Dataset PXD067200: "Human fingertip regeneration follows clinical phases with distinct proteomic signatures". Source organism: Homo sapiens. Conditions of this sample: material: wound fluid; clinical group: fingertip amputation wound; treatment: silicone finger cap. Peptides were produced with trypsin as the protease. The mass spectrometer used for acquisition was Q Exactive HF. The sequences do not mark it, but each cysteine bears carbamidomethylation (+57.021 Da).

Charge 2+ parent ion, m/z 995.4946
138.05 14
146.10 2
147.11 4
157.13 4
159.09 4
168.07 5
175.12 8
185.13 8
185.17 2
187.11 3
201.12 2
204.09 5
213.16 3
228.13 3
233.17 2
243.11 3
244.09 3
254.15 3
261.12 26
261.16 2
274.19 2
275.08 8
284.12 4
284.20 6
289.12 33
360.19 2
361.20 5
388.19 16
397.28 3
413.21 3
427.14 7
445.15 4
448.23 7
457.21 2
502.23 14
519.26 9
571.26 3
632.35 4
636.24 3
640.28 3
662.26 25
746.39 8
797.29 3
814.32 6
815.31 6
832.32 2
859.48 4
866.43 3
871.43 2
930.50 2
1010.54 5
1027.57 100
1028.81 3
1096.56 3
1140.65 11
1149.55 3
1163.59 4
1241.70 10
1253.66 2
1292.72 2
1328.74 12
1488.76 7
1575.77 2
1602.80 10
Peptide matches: {"[Delta:H(2)C(2)]-DFVNCSTLPALNLASWR": "90%"}
Mods: an acetaldehyde adduct on the N-terminus
Calculated monoisotopic mass: 1988.9778 Da
Precursor error: -1.6 ppm
Explained intensity: 72%
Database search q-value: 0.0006
Source protein: Myeloperoxidase (MPO, P05164)
Organism: Homo sapiens
Observed mass: 1988.975 Da
Fragment annotation: int(AL-28) = 157.13, immonium W = 159.09, y1 = 175.12, int(AL) = 185.13, int(LN) = 228.13, a2 = 261.12, int(NC) = 275.08, b2 = 289.12, a3 = 360.19, y2 = 361.20, b3 = 388.19, y3 = 448.23, b4 = 502.23, y4 = 519.26, y5 = 632.35, b5 = 662.26, y6 = 746.39, b7-18 = 832.32, y7 = 859.48, y9-17 = 1010.54, y9 = 1027.57, y10 = 1140.65, y11 = 1241.70, y12 = 1328.74, y13 = 1488.76, y14 = 1602.80